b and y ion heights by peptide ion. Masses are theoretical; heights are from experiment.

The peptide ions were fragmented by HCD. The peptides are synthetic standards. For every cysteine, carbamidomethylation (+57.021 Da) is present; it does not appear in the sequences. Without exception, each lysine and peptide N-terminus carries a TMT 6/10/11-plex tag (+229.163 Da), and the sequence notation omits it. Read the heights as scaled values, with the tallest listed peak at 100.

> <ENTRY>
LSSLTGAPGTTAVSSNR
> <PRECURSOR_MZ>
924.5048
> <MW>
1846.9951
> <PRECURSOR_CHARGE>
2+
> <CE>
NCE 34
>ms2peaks
1. 175.119[22%] [y1]
2. 289.162[4%] [y2]
3. 343.254[64%] [b1]
4. 376.194[6%] [y3]
5. 430.286[32%] [b2]
6. 463.226[16%] [y4]
7. 495.254[2%] [y10^2+]
8. 517.318[44%] [b3]
9. 562.294[7%] [y5]
10. 630.402[46%] [b4]
11. 633.331[7%] [y6]
12. 731.450[34%] [b5]
13. 734.379[6%] [y7]
14. 788.472[39%] [b6]
15. 835.427[4%] [y8]
16. 859.509[100%] [b7]
17. 892.448[10%] [y9]
18. 989.501[83%] [y10]
19. 1013.583[4%] [b9]
20. 1060.538[11%] [y11]
21. 1114.631[4%] [b10]
22. 1117.560[33%] [y12]
23. 1215.678[3%] [b11]
24. 1218.607[28%] [y13]
25. 1286.715[4%] [b12]
26. 1331.691[9%] [y14]
27. 1418.723[11%] [y15]
28. 1472.816[1%] [b14]
29. 1505.755[23%] [y16]
30. 1673.891[2%] [b16]
END

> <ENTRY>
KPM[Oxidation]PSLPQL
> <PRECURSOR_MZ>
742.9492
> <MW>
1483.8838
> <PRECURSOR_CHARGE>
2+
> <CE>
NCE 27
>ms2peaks
1. 260.160[5%] [y2]
2. 357.213[100%] [y3]
3. 470.297[6%] [y4]
4. 508.304[11%] [b5^2+]
5. 564.846[68%] [b6^2+]
6. 587.428[31%] [b1]
7. 613.373[4%] [b7^2+]
8. 654.382[8%] [y6]
9. 677.402[30%] [b8^2+]
10. 831.516[6%] [b3]
11. 898.470[7%] [y8]
12. 1015.601[4%] [b5]
13. 1128.685[37%] [b6]
END

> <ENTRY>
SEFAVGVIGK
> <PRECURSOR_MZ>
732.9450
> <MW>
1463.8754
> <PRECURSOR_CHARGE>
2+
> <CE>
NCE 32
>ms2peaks
1. 317.202[20%] [b1]
2. 376.276[23%] [y1]
3. 433.297[73%] [y2]
4. 446.245[55%] [b2]
5. 546.381[59%] [y3]
6. 593.313[47%] [b3]
7. 645.450[18%] [y4]
8. 664.350[86%] [b4]
9. 702.471[100%] [y5]
10. 763.419[66%] [b5]
11. 801.540[45%] [y6]
12. 820.440[48%] [b6]
13. 872.577[34%] [y7]
14. 919.509[56%] [b7]
15. 1019.645[28%] [y8]
16. 1032.593[33%] [b8]
17. 1089.614[9%] [b9]
18. 1148.688[12%] [y9]
END

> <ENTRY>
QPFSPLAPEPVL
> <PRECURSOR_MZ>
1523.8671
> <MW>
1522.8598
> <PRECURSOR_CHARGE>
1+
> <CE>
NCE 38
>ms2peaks
1. 231.170[4%] [y2]
2. 328.223[27%] [y3]
3. 358.229[100%] [b1]
4. 455.282[10%] [b2]
5. 554.318[4%] [y5]
6. 602.350[28%] [b3]
7. 625.356[2%] [y6]
8. 689.382[46%] [b4]
9. 786.435[5%] [b5]
10. 899.519[28%] [b6]
11. 970.556[13%] [b7]
12. 1196.651[2%] [b9]
END

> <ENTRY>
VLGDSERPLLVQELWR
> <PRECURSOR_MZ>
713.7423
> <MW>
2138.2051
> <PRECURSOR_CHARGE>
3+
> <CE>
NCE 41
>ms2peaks
1. 175.119[100%] [y1]
2. 329.239[63%] [b1]
3. 361.198[18%] [y2]
4. 442.323[27%] [b2]
5. 474.282[40%] [y3]
6. 493.777[23%] [b7^2+]
7. 499.344[15%] [b3]
8. 542.303[2%] [b8^2+]
9. 577.340[4%] [y9^2+]
10. 598.845[14%] [b9^2+]
11. 603.325[12%] [y4]
12. 614.371[87%] [b4]
13. 655.391[54%] [y10^2+]
14. 701.403[25%] [b5]
15. 704.922[29%] [b11^2+]
16. 719.912[3%] [y11^2+]
17. 731.383[26%] [y5]
18. 763.428[64%] [y12^2+]
19. 768.951[33%] [b12^2+]
20. 820.941[2%] [y13^2+]
21. 830.452[59%] [y6]
22. 833.472[46%] [b13^2+]
23. 849.452[9%] [y14^2+]
24. 890.014[8%] [b14^2+]
25. 905.994[18%] [y15^2+]
26. 943.536[32%] [y7]
27. 983.054[9%] [b15^2+]
28. 986.547[2%] [b7]
29. 1056.620[14%] [y8]
30. 1153.673[86%] [y9]
31. 1408.836[2%] [b11]
32. 1665.937[1%] [b13]
END

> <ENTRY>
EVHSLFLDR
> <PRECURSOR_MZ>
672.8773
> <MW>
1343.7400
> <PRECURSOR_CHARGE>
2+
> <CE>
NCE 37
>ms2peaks
1. 175.119[100%] [y1]
2. 290.146[6%] [y2]
3. 341.690[47%] [b4^2+]
4. 359.213[61%] [b1]
5. 398.232[20%] [b5^2+]
6. 403.230[5%] [y3]
7. 444.240[4%] [y7^2+]
8. 458.281[44%] [b2]
9. 471.766[13%] [b6^2+]
10. 550.298[11%] [y4]
11. 585.821[6%] [b8^2+]
12. 595.340[32%] [b3]
13. 663.382[16%] [y5]
14. 682.372[38%] [b4]
15. 750.414[31%] [y6]
16. 795.456[25%] [b5]
17. 887.473[36%] [y7]
18. 942.525[16%] [b6]
19. 986.542[43%] [y8]
20. 1055.609[5%] [b7]
21. 1170.636[35%] [b8]
END

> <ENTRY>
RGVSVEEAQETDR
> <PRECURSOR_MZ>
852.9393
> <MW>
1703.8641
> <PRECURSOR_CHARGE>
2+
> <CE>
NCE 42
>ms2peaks
1. 175.119[100%] [y1]
2. 290.146[5%] [y2]
3. 386.271[14%] [b1]
4. 391.194[17%] [y3]
5. 429.256[7%] [b6^2+]
6. 493.777[20%] [b7^2+]
7. 520.236[7%] [y4]
8. 529.296[10%] [b8^2+]
9. 593.325[11%] [b9^2+]
10. 657.846[7%] [b10^2+]
11. 719.332[16%] [y6]
12. 848.374[8%] [y7]
13. 857.504[10%] [b6]
14. 986.547[10%] [b7]
15. 1163.517[9%] [y10]
16. 1262.586[8%] [y11]
17. 1314.685[6%] [b10]
18. 1319.607[12%] [y12]
19. 1530.760[13%] [b12]
END

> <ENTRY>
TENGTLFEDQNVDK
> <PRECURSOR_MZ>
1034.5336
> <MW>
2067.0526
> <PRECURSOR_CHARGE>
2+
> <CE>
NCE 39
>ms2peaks
1. 331.218[19%] [b1]
2. 376.276[100%] [y1]
3. 460.260[29%] [b2]
4. 491.303[26%] [y2]
5. 574.303[17%] [b3]
6. 590.371[11%] [y3]
7. 631.325[12%] [b4]
8. 732.373[33%] [b5]
9. 832.473[17%] [y5]
10. 845.457[24%] [b6]
11. 947.500[8%] [y6]
12. 992.525[11%] [b7]
13. 1076.542[6%] [y7]
14. 1121.568[7%] [b8]
15. 1223.611[6%] [y8]
16. 1236.595[14%] [b9]
17. 1336.695[4%] [y9]
18. 1364.653[2%] [b10]
19. 1692.791[2%] [b13]
END